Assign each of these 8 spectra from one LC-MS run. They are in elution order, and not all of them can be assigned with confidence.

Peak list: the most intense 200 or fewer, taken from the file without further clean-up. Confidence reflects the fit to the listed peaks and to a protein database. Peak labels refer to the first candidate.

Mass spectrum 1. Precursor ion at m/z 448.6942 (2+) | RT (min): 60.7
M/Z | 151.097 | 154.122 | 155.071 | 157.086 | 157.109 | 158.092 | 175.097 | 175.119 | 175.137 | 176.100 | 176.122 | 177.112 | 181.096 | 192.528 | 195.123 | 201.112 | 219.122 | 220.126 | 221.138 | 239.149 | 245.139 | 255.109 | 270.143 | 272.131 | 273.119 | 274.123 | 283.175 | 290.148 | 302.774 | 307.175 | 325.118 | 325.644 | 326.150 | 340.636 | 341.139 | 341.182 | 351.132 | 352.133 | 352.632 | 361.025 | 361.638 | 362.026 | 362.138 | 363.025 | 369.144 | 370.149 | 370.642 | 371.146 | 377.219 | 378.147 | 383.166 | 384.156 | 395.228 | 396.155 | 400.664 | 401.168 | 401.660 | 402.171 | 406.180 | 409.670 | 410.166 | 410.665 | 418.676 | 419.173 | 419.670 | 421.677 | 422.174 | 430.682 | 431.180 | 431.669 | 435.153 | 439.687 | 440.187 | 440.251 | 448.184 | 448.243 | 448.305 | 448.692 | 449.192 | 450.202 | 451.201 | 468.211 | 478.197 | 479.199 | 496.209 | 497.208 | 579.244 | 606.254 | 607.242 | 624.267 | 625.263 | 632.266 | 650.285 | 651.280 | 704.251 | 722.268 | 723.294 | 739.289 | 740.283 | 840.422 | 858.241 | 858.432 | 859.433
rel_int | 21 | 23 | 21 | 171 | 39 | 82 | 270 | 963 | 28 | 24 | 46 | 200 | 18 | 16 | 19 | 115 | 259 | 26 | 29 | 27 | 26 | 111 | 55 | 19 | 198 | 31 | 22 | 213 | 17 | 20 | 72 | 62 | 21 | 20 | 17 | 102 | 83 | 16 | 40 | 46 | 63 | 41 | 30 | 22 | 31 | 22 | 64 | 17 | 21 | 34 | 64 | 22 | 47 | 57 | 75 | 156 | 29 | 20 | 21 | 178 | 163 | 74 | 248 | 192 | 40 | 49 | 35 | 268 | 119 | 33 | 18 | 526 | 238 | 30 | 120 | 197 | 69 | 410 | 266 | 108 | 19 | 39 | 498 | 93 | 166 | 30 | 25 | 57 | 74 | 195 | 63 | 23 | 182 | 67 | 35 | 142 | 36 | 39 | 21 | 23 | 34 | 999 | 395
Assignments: -
Suggested sequence: none found

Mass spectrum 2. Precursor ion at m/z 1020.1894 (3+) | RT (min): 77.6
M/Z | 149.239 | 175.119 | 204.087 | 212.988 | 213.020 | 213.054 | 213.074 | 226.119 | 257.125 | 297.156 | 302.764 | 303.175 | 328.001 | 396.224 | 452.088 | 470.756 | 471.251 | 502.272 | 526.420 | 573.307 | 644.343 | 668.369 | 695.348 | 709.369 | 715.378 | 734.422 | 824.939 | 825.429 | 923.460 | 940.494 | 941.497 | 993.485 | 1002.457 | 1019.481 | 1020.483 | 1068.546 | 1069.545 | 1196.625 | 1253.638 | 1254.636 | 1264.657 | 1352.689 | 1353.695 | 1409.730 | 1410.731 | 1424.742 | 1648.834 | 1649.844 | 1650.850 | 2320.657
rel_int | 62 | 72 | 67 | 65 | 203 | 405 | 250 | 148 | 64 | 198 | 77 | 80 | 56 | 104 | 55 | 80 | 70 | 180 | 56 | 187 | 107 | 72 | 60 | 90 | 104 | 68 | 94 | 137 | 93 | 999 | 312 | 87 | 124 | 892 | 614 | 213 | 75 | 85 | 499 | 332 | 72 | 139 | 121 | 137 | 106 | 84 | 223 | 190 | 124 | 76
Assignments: -
Suggested sequence: not identified

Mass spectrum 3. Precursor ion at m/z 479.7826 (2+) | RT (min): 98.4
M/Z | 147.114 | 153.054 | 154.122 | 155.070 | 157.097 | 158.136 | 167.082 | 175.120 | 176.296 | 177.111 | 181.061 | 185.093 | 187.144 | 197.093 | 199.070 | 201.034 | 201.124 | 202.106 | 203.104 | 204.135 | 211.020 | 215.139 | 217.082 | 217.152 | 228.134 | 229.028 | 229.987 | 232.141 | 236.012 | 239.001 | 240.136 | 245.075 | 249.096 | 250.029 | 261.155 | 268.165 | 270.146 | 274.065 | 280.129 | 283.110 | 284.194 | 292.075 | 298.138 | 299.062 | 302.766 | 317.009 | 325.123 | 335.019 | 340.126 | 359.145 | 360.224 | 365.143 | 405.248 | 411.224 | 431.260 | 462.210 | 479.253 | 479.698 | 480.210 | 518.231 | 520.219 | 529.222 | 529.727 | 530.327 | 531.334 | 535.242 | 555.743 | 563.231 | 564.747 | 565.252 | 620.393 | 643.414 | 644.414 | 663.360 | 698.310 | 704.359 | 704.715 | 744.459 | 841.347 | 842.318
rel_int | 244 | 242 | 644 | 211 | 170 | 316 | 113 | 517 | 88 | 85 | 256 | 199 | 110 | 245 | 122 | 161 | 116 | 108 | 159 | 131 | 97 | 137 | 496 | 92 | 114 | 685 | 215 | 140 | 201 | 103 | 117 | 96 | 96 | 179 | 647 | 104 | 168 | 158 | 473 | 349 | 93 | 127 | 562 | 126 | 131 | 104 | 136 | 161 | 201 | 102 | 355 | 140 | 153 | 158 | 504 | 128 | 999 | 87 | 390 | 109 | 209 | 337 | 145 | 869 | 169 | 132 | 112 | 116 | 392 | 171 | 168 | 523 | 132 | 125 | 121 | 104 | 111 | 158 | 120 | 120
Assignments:
m/z 147.114: y1+
m/z 197.093: b2-H2O+
m/z 204.135: y2+
m/z 228.134: internal AVG
m/z 261.155: y3+
m/z 284.194: internal LVA
m/z 298.138: b3-H2O+
m/z 360.224: y4+
m/z 411.224: b4-H2O+
m/z 431.260: y5+
m/z 530.327: y6+
m/z 531.334: y6+ isotope
m/z 643.414: y7+
m/z 644.414: y7+ isotope
m/z 744.459: y8+
Suggested sequence: [+42.0106]-ATTLVAVGGK 99%
Mass error: +1.2 ppm; Bonds covered: 8 of 9; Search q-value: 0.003; Protein match: RRM domain-containing protein (CHLRE_06g288750v5, A0A2K3DQ96); Taxon: Chlamydomonas reinhardtii

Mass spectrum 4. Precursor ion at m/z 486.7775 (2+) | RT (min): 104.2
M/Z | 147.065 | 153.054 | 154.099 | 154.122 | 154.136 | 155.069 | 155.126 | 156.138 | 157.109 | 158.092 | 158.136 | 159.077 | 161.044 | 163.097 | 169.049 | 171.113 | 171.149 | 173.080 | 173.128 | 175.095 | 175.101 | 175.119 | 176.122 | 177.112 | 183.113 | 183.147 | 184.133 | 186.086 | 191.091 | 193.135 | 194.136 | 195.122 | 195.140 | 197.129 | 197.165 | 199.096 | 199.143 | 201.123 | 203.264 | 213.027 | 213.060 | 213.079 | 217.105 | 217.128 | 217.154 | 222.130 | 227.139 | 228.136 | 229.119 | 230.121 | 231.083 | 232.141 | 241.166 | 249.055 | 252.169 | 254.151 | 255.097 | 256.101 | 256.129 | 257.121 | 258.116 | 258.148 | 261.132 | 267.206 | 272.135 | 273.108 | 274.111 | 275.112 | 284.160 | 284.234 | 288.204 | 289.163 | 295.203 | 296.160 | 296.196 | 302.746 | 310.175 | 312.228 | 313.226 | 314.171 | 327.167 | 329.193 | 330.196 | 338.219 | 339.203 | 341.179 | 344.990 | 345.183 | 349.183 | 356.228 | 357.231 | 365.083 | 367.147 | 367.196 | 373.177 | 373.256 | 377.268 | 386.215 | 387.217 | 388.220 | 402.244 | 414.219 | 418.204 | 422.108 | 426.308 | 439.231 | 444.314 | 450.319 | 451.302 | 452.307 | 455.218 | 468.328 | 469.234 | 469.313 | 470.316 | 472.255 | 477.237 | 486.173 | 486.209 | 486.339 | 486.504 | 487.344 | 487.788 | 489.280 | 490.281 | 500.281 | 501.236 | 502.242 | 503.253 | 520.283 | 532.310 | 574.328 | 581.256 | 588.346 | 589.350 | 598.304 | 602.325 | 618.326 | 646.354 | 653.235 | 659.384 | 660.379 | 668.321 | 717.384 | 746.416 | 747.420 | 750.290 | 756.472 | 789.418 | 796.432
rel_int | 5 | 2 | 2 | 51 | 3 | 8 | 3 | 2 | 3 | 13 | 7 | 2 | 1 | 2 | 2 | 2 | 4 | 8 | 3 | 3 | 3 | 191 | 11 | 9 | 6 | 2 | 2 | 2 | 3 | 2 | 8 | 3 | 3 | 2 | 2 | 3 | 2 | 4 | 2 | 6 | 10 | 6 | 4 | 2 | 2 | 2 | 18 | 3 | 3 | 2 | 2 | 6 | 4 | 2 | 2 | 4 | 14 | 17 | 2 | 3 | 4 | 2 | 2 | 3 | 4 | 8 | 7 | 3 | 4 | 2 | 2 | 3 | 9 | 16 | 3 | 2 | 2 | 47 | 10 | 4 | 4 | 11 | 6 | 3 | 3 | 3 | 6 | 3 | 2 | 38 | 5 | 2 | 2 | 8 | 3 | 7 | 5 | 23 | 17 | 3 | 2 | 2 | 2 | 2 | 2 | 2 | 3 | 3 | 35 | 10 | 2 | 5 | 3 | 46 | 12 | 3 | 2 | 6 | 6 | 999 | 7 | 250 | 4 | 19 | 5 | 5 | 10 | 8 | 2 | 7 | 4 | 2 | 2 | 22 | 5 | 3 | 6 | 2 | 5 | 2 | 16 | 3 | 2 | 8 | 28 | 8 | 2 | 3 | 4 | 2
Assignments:
m/z 157.109: y1-H2O+
m/z 158.092: y1-NH3+
m/z 175.119: y1+
m/z 176.122: y1+ isotope
m/z 199.143: a2+
m/z 227.139: b2+
m/z 272.135: y2-NH3+
m/z 289.163: y2+
m/z 296.160: b3-H2O+
m/z 314.171: b3+
m/z 367.196: b4-H2O+
m/z 402.244: y3+
m/z 472.255: y4-NH3+
m/z 489.280: y4+
m/z 490.281: y4+ isotope
m/z 588.346: y5+
m/z 589.350: y5+ isotope
m/z 659.384: y6+
m/z 746.416: y7+
m/z 747.420: y7+ isotope
Suggested sequence: [+42.0106]-ALSAVSINR 98%
Mass error: +0.5 ppm; Bonds covered: 7 of 8; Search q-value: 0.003; Protein match: UBC core domain-containing protein (CHLRE_13g570300v5, A0A2K3CZL5); Taxon: Chlamydomonas reinhardtii

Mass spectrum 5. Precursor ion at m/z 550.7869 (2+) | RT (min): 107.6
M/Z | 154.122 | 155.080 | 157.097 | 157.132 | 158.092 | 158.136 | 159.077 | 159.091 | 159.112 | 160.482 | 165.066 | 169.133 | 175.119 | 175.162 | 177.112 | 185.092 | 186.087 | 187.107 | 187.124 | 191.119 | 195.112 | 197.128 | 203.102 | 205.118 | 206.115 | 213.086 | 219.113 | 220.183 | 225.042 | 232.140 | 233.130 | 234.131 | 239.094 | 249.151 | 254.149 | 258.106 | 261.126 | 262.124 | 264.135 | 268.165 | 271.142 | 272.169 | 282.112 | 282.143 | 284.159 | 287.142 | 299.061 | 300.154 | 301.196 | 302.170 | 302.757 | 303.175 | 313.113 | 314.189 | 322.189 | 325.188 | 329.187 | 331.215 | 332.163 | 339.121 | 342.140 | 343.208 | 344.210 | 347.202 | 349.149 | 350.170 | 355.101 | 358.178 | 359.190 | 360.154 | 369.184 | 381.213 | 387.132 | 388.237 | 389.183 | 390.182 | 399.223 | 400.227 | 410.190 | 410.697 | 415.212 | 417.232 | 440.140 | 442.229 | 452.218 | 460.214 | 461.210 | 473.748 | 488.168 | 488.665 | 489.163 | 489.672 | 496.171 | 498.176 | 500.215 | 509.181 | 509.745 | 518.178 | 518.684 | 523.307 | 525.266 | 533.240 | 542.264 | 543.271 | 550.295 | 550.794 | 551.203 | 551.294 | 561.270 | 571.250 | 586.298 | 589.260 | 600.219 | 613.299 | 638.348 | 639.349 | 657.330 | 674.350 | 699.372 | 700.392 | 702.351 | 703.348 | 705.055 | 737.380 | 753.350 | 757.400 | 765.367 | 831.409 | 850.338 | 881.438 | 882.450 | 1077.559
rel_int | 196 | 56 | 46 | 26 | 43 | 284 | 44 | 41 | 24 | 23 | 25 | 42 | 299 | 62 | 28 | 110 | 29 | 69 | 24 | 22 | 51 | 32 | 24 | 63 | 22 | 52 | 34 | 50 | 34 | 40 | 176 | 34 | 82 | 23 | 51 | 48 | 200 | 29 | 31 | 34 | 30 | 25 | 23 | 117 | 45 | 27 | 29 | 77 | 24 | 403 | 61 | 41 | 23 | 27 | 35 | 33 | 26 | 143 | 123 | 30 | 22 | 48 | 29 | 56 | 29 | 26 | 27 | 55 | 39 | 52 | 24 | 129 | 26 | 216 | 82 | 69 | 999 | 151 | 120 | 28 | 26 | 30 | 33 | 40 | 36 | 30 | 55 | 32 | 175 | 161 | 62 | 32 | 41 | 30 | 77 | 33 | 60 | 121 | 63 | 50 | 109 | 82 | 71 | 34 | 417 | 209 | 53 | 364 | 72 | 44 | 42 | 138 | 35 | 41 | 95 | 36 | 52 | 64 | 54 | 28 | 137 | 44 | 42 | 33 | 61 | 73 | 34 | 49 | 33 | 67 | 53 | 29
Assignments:
m/z 187.107: y2-H2O+
m/z 197.128: b2-CH4SO+
m/z 205.118: y2+
m/z 233.130: a2+
m/z 234.131: a2+ isotope
m/z 258.106: internal AEG
m/z 261.126: b2+
m/z 264.135: internal PPS-H2O
m/z 268.165: b3-CH4SO+
m/z 282.143: internal PPS
m/z 284.159: y3-H2O+
m/z 302.170: y3+
m/z 303.175: y3+ isotope
m/z 332.163: b3+
m/z 381.213: y4-H2O+
m/z 399.223: y4+
m/z 400.227: y4+ isotope
m/z 461.210: b4+
m/z 500.215: b5-H2O+
m/z 525.266: b6-CH4SO+
m/z 561.270: a6+
m/z 571.250: b6-H2O+
m/z 589.260: b6+
m/z 638.348: b7-CH4SO+
m/z 639.349: b7-CH4SO+ isotope
m/z 674.350: a7+
m/z 702.351: b7+
m/z 703.348: b7+ isotope
Suggested sequence: M[+15.9949]LAEGALPPSV 95%
Mass error: +0.8 ppm; Bonds covered: 7 of 10; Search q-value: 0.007; Protein match: Methylenetetrahydrofolate reductase (NAD(P)H) (CHLRE_16g676600v5, A0A2K3CVC3); Taxon: Chlamydomonas reinhardtii

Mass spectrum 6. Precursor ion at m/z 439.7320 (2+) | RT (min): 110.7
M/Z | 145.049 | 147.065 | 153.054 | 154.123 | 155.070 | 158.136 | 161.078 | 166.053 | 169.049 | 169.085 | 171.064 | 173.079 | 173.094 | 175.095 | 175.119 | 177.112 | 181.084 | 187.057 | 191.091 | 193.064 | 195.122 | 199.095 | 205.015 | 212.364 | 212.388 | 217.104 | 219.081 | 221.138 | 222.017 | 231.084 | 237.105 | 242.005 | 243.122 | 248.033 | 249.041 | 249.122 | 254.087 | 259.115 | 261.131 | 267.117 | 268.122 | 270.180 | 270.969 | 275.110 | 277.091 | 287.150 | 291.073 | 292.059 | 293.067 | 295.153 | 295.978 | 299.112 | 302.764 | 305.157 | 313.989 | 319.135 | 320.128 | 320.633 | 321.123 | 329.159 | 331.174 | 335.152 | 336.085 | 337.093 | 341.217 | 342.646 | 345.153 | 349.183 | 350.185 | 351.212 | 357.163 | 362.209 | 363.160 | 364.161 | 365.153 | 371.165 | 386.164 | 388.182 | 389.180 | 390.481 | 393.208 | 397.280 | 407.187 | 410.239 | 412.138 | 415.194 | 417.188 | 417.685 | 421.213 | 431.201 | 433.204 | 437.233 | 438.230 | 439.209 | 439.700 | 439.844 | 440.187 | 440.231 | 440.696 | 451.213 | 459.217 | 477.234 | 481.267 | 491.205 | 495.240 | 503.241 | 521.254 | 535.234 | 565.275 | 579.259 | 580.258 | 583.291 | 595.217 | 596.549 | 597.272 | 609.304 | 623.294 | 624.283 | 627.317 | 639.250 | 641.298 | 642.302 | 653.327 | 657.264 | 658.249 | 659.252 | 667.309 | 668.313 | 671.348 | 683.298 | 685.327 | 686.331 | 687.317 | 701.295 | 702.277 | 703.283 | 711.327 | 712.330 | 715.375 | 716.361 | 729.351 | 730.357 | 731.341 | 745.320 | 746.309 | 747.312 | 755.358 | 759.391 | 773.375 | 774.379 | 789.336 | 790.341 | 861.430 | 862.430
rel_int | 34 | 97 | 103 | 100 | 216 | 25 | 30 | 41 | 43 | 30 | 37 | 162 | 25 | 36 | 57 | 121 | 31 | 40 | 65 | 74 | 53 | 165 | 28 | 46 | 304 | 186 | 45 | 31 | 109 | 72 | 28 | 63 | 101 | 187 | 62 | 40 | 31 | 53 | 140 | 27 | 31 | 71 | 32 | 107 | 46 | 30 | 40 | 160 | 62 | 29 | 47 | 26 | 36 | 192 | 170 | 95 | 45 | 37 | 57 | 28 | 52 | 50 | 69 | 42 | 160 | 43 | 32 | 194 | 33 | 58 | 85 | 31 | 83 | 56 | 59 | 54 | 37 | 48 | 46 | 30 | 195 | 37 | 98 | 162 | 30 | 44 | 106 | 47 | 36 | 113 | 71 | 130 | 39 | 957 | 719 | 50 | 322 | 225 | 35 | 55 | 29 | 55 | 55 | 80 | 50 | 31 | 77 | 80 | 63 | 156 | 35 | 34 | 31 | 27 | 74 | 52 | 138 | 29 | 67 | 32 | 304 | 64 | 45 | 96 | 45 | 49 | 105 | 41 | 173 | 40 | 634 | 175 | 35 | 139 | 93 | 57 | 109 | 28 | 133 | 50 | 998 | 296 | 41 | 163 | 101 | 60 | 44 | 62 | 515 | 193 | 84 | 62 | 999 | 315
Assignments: -
Suggested sequence: not identified

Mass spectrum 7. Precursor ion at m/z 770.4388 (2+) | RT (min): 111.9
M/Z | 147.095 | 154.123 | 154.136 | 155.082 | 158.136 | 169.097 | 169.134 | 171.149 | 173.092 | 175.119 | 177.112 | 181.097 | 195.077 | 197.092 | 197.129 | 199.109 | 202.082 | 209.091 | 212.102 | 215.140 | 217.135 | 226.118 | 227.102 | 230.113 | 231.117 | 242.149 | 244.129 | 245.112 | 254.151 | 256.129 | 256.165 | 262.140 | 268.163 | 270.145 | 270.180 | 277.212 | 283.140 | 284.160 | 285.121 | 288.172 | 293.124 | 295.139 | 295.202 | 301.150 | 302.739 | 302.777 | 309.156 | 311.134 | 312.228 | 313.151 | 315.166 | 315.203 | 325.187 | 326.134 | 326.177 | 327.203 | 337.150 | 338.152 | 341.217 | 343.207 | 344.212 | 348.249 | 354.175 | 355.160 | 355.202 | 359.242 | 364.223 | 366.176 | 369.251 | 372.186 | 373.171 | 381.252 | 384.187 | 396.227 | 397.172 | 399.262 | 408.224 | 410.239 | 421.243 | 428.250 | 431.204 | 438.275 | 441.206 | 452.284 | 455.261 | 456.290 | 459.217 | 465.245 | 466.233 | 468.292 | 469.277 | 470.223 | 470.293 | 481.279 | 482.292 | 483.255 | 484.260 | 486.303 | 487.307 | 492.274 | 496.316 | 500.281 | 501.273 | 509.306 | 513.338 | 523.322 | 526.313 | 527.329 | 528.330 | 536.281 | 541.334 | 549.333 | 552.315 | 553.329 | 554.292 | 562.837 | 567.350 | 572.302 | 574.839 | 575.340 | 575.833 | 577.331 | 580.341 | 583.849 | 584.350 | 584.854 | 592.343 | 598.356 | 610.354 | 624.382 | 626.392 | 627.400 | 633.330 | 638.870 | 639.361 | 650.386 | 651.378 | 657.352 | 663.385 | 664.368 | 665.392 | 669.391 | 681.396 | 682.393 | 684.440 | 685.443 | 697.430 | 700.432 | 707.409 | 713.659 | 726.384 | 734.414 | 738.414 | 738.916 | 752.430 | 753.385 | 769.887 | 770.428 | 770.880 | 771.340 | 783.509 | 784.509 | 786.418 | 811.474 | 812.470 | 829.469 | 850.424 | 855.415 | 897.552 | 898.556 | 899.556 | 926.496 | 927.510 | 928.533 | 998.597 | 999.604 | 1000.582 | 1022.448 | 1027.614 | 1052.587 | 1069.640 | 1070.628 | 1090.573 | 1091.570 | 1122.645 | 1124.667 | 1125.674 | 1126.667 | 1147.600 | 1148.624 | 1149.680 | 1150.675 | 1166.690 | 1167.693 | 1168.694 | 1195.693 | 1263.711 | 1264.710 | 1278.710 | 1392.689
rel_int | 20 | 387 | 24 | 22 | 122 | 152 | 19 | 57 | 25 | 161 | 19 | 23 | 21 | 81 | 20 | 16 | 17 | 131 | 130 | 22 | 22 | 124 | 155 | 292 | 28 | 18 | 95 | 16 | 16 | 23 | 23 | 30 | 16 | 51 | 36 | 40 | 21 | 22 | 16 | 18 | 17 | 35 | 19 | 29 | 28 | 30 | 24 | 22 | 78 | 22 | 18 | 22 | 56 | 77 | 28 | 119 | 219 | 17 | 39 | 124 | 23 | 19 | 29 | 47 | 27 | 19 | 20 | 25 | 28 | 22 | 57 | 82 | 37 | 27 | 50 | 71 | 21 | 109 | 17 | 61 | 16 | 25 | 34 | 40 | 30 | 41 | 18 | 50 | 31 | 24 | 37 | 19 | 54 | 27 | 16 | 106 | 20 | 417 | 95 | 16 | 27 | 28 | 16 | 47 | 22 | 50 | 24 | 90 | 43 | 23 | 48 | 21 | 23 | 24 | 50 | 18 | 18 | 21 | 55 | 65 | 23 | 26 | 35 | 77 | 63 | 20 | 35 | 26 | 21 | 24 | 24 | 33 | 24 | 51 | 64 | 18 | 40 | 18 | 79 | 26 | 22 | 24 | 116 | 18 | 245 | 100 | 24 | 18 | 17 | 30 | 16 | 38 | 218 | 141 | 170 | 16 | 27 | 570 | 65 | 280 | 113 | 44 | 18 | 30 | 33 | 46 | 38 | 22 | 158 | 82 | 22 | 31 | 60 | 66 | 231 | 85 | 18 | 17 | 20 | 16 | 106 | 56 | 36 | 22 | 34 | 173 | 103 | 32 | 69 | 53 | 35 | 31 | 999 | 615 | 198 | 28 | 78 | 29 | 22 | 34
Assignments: -
Suggested sequence: unknown

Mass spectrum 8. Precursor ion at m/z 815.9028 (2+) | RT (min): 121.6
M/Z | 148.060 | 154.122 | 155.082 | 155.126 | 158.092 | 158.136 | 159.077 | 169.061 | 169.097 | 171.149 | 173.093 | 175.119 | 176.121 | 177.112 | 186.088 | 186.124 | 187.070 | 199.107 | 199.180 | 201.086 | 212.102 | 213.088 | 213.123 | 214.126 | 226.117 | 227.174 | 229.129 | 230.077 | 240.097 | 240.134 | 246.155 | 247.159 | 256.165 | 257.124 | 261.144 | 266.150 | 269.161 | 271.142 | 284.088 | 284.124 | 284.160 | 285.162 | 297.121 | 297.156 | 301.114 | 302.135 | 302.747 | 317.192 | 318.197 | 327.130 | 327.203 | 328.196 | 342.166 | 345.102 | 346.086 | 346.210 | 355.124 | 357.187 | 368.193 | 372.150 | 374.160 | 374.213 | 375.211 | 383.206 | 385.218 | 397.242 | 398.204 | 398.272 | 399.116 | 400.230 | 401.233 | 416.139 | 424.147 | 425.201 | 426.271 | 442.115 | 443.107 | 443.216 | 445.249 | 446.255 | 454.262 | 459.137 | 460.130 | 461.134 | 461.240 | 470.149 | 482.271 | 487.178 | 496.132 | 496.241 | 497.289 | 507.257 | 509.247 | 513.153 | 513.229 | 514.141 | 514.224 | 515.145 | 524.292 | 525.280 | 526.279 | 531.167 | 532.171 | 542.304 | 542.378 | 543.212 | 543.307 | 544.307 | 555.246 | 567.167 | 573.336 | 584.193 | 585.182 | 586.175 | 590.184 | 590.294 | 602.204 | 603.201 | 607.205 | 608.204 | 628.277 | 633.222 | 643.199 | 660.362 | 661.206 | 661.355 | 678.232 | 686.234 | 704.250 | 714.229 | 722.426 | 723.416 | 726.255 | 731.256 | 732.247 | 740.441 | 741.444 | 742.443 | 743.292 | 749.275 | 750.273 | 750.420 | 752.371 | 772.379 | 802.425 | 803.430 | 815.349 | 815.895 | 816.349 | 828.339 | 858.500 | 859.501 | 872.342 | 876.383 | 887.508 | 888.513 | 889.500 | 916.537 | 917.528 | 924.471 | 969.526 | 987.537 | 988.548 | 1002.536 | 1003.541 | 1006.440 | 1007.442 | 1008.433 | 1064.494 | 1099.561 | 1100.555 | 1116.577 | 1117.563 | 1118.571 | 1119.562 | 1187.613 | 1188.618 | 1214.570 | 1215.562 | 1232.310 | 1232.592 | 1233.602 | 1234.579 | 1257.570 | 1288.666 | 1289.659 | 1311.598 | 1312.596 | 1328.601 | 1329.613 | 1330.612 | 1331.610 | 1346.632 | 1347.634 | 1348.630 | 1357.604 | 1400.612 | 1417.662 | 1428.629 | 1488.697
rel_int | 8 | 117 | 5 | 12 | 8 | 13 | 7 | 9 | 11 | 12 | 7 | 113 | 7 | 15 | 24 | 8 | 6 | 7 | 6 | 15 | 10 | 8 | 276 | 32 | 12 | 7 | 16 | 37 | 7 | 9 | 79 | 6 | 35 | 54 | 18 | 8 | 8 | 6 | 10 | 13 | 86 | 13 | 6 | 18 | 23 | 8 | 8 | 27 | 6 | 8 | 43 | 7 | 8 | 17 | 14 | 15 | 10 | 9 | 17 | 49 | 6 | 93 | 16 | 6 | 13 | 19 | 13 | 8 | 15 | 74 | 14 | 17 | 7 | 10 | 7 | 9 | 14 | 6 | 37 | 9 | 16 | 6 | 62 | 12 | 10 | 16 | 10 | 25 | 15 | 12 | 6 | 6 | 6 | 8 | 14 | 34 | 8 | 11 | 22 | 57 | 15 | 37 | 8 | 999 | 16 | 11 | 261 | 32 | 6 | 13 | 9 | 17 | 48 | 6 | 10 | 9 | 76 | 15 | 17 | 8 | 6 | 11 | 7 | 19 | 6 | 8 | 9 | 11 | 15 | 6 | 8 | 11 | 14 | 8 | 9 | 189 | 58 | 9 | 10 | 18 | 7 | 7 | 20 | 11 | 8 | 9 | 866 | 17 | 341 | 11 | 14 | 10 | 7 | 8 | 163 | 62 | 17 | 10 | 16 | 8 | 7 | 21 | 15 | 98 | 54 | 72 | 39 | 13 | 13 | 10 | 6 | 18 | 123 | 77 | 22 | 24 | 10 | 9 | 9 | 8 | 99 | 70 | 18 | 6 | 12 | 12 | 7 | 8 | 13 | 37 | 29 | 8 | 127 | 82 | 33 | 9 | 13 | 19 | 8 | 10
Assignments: -
Suggested sequence: not identified

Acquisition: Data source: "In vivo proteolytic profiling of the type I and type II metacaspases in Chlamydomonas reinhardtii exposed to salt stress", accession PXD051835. The sample originates from Chlamydomonas reinhardtii. The study maps in vivo protease substrates of the two metacaspases (type I and type II) of the green alga Chlamydomonas reinhardtii under standard conditions and salt stress. Wild type and each metacaspase mutant were differentially labelled at protein N-termini, mixed 1:1, and N-terminal peptides enriched, giving four mixed samples (two mutants by two conditions). Recorded for this sample: material: cells; extract: N-terminal peptides enriched by strong cation exchange; mix: wild type (light label) and metacaspase mutant (heavy label). The proteins underwent trypsin digestion. Precursors were fragmented using HCD; instrument: Q Exactive HF.